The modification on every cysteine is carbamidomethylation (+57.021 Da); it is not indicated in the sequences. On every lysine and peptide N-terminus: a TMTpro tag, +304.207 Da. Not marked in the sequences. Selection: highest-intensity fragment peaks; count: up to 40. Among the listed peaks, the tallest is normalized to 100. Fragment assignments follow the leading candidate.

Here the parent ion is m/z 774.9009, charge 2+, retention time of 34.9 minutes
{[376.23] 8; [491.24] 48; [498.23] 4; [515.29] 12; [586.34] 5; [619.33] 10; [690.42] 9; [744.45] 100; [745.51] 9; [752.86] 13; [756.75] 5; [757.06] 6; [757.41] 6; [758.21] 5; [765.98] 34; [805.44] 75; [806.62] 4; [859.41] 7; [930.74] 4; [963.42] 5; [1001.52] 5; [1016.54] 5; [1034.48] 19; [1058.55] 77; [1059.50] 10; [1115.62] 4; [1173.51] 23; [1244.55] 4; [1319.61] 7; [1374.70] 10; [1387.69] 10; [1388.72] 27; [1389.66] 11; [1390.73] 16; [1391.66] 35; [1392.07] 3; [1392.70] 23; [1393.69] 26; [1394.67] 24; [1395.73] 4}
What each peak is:
y5: 515.29
y6: 586.34
y8: 744.45
y9: 859.41
y11: 1001.52
y12: 1058.55
y13: 1173.51
b1: 376.23
b2: 491.24
b4: 619.33
b5: 690.42
b6: 805.44
b8: 963.42
b9: 1034.48
b13: 1374.70
y5-NH3: 498.23
b9-H2O: 1016.54
precursor-H2O 2+: 765.98
y8 iso1: 745.51
b6 iso1: 806.62
y12 iso1: 1059.50
Best match: ADGAADGTAPTAAR (prob. 0.99)
Mods: only the fixed ones | Formula: C57[13C]7H106N18[15N]2O24 | Monoisotopic mass: 1547.7864 Da | Precursor mass error: +0.5 ppm | Bonds covered: 9 of 13 | Source protein: DNA polymerase III epsilon subunit (KY5_2824, A0A291Q889) | Location: 455-468 | Organism: Streptomyces formicae | Measured neutral mass: 1547.787 Da

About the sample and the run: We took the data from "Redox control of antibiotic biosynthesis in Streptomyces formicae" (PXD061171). This one is from Streptomyces formicae. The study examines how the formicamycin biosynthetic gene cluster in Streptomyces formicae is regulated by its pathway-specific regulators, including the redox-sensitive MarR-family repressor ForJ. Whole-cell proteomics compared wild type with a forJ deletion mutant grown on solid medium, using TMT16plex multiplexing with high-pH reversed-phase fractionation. Recorded for this sample: material: whole-cell biomass; medium: SFM agar; time: 5 days growth. The peptides result from digestion with trypsin. Acquisition: CID on Orbitrap Eclipse. Fragment tolerance: 0.5 m/z.